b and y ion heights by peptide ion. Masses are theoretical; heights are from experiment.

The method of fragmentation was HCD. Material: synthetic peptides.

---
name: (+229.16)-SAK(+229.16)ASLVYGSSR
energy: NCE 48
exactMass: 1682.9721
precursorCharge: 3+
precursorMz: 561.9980
Mz: [175.119, 262.151, 317.202, 349.183, 373.252, 388.239, 406.204, 408.771, 452.287, 508.829, 558.363, 569.268, 668.336, 781.420, 868.452, 903.566, 939.489]
intensity: [83, 9, 36, 6, 15, 16, 18, 20, 100, 51, 24, 24, 11, 7, 9, 5, 11]
ion: ["y1", "y2", "b1", "y3", "b3²⁺", "b2", "y4", "b4²⁺", "b5²⁺", "b6²⁺", "b7²⁺", "y5", "y6", "y7", "y8", "b5", "y9"]

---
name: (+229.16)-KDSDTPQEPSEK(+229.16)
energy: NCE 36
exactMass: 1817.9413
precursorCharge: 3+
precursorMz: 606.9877
Mz: [296.679, 345.205, 376.276, 388.703, 473.292, 505.318, 522.282, 565.780, 592.350, 675.351, 689.403, 776.399, 818.446, 946.504, 1001.510, 1130.553]
intensity: [2, 24, 20, 5, 12, 9, 3, 5, 24, 44, 100, 51, 15, 4, 4, 8]
ion: ["y3²⁺", "y4²⁺", "y1", "b5²⁺", "b2", "y2", "y7²⁺", "b8²⁺", "y3", "b4", "y4", "b5", "y5", "y6", "b7", "b8"]

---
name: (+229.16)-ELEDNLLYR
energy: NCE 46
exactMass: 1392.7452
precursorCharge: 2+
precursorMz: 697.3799
Mz: [175.119, 338.182, 359.213, 451.266, 472.297, 564.350, 601.339, 678.393, 716.366, 793.420, 830.409, 922.463, 943.493, 1035.547]
intensity: [72, 15, 59, 5, 26, 6, 25, 30, 100, 5, 64, 3, 5, 6]
ion: ["y1", "y2", "b1", "y3", "b2", "y4", "b3", "y5", "b4", "y6", "b5", "y7", "b6", "y8"]

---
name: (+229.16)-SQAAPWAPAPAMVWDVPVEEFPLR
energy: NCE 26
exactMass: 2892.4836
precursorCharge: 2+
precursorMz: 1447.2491
Mz: [175.119, 385.256, 445.261, 516.298, 532.324, 587.335, 661.367, 790.409, 870.467, 941.504, 977.001, 986.531, 1085.599, 1109.594, 1154.085, 1200.626, 1386.705, 1408.724, 1507.793, 1784.904, 1808.899, 1907.968, 1952.994]
intensity: [3, 6, 6, 18, 12, 100, 6, 3, 24, 88, 4, 29, 37, 18, 16, 4, 5, 4, 5, 5, 8, 4, 8]
ion: ["y1", "y3", "b2", "b3", "y4", "b4", "y5", "y6", "b6", "b7", "y17²⁺", "y8", "y9", "b9", "y20²⁺", "y10", "y11", "b12", "b13", "y15", "b15", "b16", "y17"]

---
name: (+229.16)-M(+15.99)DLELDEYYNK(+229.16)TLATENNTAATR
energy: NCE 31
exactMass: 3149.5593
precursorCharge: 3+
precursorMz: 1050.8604
Mz: [175.119, 492.233, 747.374, 810.449, 867.471, 944.974, 949.003, 962.470, 977.465, 995.498, 1030.534, 1048.502, 1087.558, 1095.055, 1161.586, 1209.111, 1262.634, 1330.174, 1387.688]
intensity: [8, 15, 8, 8, 8, 8, 8, 15, 15, 8, 100, 15, 8, 31, 15, 8, 15, 23, 8]
ion: ["y1", "b2", "y7", "y13²⁺", "y14²⁺", "b11²⁺", "y15²⁺", "b6", "y9", "b12²⁺", "y16²⁺", "y10", "b14²⁺", "y17²⁺", "y11", "y19²⁺", "y12", "y21²⁺", "y22²⁺"]

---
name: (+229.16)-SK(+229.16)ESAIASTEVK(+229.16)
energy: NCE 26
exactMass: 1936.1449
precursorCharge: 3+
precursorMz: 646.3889
Mz: [376.276, 402.255, 445.771, 475.344, 481.290, 537.832, 573.350, 604.387, 616.866, 632.353, 667.390, 705.434, 731.911, 781.445, 792.466, 863.504, 890.535, 976.588, 1134.657]
intensity: [43, 26, 8, 44, 48, 93, 100, 26, 49, 17, 26, 31, 69, 30, 49, 45, 77, 7, 8]
ion: ["y1", "b3²⁺", "b4²⁺", "y2", "b5²⁺", "b6²⁺", "b7²⁺", "y3", "b8²⁺", "y10²⁺", "b9²⁺", "y4", "b10²⁺", "b11²⁺", "y5", "y6", "b4", "y7", "y9"]

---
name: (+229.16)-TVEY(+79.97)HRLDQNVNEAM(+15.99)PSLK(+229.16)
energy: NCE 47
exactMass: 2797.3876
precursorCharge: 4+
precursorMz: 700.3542
Mz: [331.218, 337.226, 376.276, 430.286, 441.881, 470.212, 484.568, 489.360, 522.582, 548.263, 559.329, 576.392, 604.805, 662.318, 673.445, 726.348, 783.369, 802.359, 832.903, 889.925, 954.446]
intensity: [24, 9, 91, 12, 20, 4, 16, 49, 20, 16, 23, 51, 9, 53, 100, 16, 49, 9, 7, 17, 7]
ion: ["b1", "y4²⁺", "y1", "b2", "b8³⁺", "b5²⁺", "b9³⁺", "y2", "b10³⁺", "b6²⁺", "b3", "y3", "b7²⁺", "b8²⁺", "y4", "b9²⁺", "b10²⁺", "b4", "b11²⁺", "b12²⁺", "b13²⁺"]

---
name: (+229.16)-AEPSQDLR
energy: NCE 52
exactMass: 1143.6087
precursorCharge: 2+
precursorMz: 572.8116
Mz: [175.119, 288.203, 301.207, 430.250, 527.303, 614.335, 715.373, 742.393, 857.420]
intensity: [75, 100, 36, 48, 4, 6, 10, 2, 2]
ion: ["y1", "y2", "b1", "b2", "b3", "b4", "y6", "b5", "b6"]